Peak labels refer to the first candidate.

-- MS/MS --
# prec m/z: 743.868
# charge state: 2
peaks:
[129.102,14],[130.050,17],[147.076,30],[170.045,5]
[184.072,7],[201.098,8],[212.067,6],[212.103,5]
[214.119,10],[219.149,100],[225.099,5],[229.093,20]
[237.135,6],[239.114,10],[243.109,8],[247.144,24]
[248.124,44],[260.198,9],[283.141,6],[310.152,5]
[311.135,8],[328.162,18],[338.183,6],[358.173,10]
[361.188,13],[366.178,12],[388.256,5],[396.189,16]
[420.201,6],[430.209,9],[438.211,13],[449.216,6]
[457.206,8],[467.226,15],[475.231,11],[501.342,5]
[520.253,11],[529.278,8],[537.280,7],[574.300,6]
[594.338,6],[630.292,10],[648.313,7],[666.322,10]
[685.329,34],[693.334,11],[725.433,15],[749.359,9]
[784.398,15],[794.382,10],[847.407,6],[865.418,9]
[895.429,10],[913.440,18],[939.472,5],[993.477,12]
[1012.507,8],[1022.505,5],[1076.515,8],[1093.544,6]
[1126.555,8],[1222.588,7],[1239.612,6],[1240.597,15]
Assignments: 130.05 (y1-17), 147.08 (y1), 201.10 (NN-28 internal), 214.12 (VN internal), 219.15 (a2), 229.09 (NN internal), 237.14 (VH internal), 239.11 (HT internal), 247.14 (b2), 248.12 (y2), 310.15 (HTA internal), 328.16 (VNN internal), 338.18 (VHT internal), 358.17 (y3-18), 361.19 (b3), 366.18 (EVH internal), 438.21 (HTAQ internal), 457.21 (NNVE internal), 467.23 (EVHT internal), 475.23 (b4), 574.30 (b5), 685.33 (y6), 784.40 (y7), 895.43 (y8-18), 913.44 (y8), 939.47 (b8), 1012.51 (y9), 1022.51 (b9-18), 1093.54 (b10-18), 1126.56 (y10), 1222.59 (b11-17), 1239.61 (b11), 1240.60 (y11)
Ranking:
#1 FVNNVEVHTAQTQ, very high
Intensity explained: 67% | Cleavages seen: 9 of 12 | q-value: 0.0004 | Measured neutral mass: 1485.721 Da

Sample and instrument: Source species: Caenorhabditis elegans. Sample details: strain: syp-4::ha(ie29); gfp::cosa-1(meIs8); genotype: HA-tagged SYP-4, GFP-tagged COSA-1; material: meiotic nuclei from germline; time: young adult (48 hours after L1); medium: peptone-enriched nematode growth medium with E. coli OP50; treatment: bait: anti-HA antibody (SYP-4::HA); extract: anti-HA immunoprecipitation, in-gel digestion. Proteins were proteolysed with chymotrypsin.